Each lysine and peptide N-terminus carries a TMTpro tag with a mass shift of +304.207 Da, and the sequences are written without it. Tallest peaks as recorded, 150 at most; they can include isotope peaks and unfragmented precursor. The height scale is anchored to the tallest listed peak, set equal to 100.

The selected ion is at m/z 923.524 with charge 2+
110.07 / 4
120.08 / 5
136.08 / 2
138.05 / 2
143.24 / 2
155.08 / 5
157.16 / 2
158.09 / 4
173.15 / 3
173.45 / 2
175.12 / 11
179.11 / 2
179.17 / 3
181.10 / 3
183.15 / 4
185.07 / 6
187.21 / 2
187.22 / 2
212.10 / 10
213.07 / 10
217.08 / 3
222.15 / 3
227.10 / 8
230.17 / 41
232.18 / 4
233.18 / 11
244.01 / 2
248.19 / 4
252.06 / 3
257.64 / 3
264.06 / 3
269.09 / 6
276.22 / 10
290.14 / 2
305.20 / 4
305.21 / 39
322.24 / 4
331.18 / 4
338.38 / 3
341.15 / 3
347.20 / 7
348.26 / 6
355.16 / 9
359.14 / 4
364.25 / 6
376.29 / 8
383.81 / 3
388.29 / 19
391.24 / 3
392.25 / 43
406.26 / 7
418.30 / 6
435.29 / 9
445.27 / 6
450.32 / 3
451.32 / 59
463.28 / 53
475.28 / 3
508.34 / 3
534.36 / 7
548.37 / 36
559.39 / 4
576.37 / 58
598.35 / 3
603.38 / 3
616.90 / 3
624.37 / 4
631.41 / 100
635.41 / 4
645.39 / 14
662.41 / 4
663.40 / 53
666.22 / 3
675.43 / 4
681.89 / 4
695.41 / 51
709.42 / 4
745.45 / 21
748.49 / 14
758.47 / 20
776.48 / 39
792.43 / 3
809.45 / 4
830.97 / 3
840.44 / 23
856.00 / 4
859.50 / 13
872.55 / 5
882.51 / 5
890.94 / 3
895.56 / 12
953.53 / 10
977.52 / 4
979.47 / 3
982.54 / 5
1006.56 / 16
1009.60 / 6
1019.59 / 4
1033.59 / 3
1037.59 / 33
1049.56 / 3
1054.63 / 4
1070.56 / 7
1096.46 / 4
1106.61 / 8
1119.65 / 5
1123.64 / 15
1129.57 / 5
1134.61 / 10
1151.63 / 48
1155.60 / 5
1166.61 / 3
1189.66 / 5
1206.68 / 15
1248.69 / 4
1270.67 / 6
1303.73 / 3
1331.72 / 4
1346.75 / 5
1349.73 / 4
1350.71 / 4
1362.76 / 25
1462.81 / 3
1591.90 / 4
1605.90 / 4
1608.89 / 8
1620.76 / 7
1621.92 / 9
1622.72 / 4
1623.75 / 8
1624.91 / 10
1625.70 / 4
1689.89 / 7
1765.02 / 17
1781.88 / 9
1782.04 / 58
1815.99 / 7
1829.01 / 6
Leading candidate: SAISLFNNPM[Oxidation]K
Est. probability: 95%
Mods: oxidation on M10; Chemical formula: C70[13C]14H138N16[15N]4O23S; Calculated mass: 1845.0316 Da; Explained intensity: 58%; From protein: Asporin (Aspn, Q99MQ4); Residues: 338-348; Species: Mus musculus; Measured neutral mass: 1845.033 Da; Peptide ends: one end was not made by the enzyme; Residues whose order the peaks leave open: F6-N7
Peaks accounted for: 120.08 F immonium | 212.10 internal NP | 305.21 intact tag | 359.14 internal NPM[Oxidation] | 364.25 a(1) | 392.25 b(1) | 435.29 a(2) | 445.27 b(2)-18 | 451.32 y(1) | 463.28 b(2) | 534.36 y(2)-64 | 548.37 a(3) | 576.37 b(3) | 598.35 y(2) | 631.41 y(3)-64 | 635.41 a(4) | 645.39 b(4)-18 | 663.40 b(4) | 695.41 y(3) | 745.45 y(4)-64 | 748.49 a(5) | 758.47 b(5)-18 | 776.48 b(5) | 792.43 y(4)-17 | 809.45 y(4) | 859.50 y(5)-64 | 1006.56 y(6)-64 | 1009.60 a(7) | 1019.59 b(7)-18 | 1037.59 b(7) | 1070.56 y(6) | 1119.65 y(7)-64 | 1123.64 a(8) | 1134.61 b(8)-17 | 1151.63 b(8) | 1166.61 y(7)-17 | 1206.68 y(8)-64 | 1248.69 b(9) | 1270.67 y(8) | 1331.72 b(10)-64

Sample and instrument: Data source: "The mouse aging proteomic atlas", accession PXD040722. Species: Mus musculus. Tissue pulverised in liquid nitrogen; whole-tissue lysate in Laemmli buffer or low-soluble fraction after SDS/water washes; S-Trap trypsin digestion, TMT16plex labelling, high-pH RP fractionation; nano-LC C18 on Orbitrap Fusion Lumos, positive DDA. The sample: strain: C57BL/6J; genotype: wild type; mixed in run: ages 6, 15, 24 and 30 months. The protease used was trypsin. MS instrument: Orbitrap Fusion Lumos.